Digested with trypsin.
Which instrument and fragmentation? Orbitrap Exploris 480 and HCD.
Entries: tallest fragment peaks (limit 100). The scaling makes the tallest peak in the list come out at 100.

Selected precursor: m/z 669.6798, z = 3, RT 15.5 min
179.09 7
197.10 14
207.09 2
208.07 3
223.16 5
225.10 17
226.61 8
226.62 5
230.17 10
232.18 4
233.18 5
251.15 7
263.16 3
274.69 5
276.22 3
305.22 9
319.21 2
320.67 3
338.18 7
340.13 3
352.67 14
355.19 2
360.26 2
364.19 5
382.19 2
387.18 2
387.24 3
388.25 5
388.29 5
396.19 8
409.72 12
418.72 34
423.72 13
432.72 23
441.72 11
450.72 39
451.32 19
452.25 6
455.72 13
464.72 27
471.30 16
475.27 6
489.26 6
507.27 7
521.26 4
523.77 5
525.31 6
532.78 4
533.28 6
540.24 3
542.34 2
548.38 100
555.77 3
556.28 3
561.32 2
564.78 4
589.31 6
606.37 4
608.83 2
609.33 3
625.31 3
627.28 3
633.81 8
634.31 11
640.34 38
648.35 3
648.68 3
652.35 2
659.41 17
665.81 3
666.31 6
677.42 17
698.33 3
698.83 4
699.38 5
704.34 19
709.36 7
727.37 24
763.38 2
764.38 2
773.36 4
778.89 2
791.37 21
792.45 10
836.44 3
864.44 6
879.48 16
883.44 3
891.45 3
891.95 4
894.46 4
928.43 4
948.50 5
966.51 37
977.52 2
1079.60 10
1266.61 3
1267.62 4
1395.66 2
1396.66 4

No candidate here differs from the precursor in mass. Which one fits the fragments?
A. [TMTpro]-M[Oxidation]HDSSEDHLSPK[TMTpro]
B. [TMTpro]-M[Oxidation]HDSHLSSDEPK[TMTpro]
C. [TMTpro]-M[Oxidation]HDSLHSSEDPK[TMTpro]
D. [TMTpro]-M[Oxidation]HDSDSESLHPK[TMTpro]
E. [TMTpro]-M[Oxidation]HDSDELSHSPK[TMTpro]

Answer B: [TMTpro]-M[Oxidation]HDSHLSSDEPK[TMTpro].

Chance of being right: 99%
Assignments:
y2 548.38
b3-CH4SO 640.34
y6 966.51
b5++ 464.72
b4-CH4SO 727.37
b4 791.37
b3 704.34
y1 451.32
y3-H2O 659.41
y3 677.42
SH internal 225.10
y5 879.48
SH-CO internal 197.10
b3++ 352.67
b5-H2O++ 455.72
y7 1079.60
y4 792.45
whole tag 305.22
b4++ 396.19
HL internal 251.15
SHL internal 338.18
b5-CH4SO 864.44
b2-CH4SO 525.31
b1 452.25
b2 589.31
y2++ 274.69
HL-CO internal 223.16
y6-H2O 948.50
b9-CH4SO 13C 1267.62
b5 928.43
b4-H2O 773.36
b6++ 521.26
b7++ 564.78
b10-CH4SO 13C 1396.66
HDS internal 340.13
b9++ 665.81
p-CH4SO+++ 13C 648.68
b7-H2O++ 13C 556.28
b9-CH4SO 1266.61
y8++ 13C 609.33
b7-H2O++ 555.77
p-CH4SO+++ 648.35
b10-CH4SO 1395.66
b4-H2O++ 387.18
SH-H2O internal 207.09
a2 561.32
b6-CH4SO 977.52
y9++ 652.35
y8++ 608.83
a4 763.38